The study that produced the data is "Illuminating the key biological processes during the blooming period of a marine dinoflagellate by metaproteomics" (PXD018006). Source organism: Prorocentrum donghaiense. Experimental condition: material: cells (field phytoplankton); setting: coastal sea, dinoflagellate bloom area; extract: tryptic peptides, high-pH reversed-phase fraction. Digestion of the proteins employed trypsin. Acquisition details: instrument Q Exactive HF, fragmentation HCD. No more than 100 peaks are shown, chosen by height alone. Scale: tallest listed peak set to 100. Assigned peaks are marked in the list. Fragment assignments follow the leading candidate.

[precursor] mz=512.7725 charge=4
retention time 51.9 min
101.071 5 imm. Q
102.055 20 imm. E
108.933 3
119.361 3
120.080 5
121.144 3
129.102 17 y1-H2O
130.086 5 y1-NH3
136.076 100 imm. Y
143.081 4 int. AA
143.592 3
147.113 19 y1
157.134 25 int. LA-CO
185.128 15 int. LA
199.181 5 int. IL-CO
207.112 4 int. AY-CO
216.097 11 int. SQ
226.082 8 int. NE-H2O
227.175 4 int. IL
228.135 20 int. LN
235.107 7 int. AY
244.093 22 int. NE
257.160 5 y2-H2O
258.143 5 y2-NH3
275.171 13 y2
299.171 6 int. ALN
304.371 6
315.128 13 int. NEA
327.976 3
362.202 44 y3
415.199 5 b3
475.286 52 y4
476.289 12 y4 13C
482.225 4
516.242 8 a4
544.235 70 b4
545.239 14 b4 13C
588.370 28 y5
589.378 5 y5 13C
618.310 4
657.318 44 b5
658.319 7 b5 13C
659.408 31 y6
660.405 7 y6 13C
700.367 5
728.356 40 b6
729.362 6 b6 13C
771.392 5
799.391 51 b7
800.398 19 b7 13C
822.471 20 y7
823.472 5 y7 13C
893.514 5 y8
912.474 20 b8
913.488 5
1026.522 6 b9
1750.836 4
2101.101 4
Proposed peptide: REEELAALNEAYAILSQK - confident, 99%
Elemental formula: C89H146N24O31
Theoretical neutral mass: 2047.0586 Da
Error: +1.1 ppm
Bond coverage: 15 of 17
Precursor neutral mass: 2047.061 Da
Stretches of unproven order: R1-E3